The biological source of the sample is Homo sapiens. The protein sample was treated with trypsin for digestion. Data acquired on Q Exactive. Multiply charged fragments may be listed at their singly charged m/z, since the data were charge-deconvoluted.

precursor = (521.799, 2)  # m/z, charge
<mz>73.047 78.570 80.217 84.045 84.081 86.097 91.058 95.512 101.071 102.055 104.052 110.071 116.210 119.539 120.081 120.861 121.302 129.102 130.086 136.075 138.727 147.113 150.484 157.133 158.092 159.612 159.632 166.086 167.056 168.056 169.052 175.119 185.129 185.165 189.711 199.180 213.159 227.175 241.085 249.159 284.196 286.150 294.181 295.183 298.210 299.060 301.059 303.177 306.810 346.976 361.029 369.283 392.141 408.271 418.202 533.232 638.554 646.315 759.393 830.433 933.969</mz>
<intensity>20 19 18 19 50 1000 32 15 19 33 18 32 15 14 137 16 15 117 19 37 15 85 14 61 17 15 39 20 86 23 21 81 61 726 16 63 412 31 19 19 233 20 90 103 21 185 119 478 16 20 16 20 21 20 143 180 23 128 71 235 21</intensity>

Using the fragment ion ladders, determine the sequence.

Precursor: m/z 521.799; charge: 2+; neutral mass: 1041.583 Da.

Start at 19.018 (water plus a proton) and follow the y series from the C-terminus:
y1 175.119: +156.101 = R
y2 303.177: +128.058 = Q
y3 418.202: +115.025 = D
y4 533.232: +115.030 = perhaps D
y5 646.315: +113.083 = L/I
y6 759.393: +113.078 = L/I
y7 830.433: +71.040 = A
What remains between the final y ion and the whole peptide (MH+)? 212.16 = maybe L/I + V; order not shown

From a start of one proton (1.007), the b ions read from the N-terminal end:
b2 213.159: +212.152 = maybe L/I + V; order not shown
b3 284.196: +71.037 = A

Combined: (212.152 Da)ALL(115.030 Da)DQR. These steps give only the mass of each gap. L stands for leucine or isoleucine, which have the same mass.

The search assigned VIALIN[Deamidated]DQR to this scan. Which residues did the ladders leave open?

212.152: VI, 212.152 by calculation
115.030: N[Deamidated], 115.027 by calculation
Its calculated mass is 1041.582 Da, and the precursor gives 1041.583.

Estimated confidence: secure, 99%
Ions assigned:
175.119: y1
303.177: y2
418.202: y3
533.232: y4
646.315: y5
759.393: y6
830.433: y7
213.159: b2
284.196: b3
158.092: y1-NH3
286.150: y2-NH3
185.165: a2
157.133: internal IA-CO
185.129: internal IA
199.180: internal LI-CO
227.175: internal LI
298.210: internal IAL
84.045: immonium Q-NH3
86.097: immonium L/I
101.071: immonium Q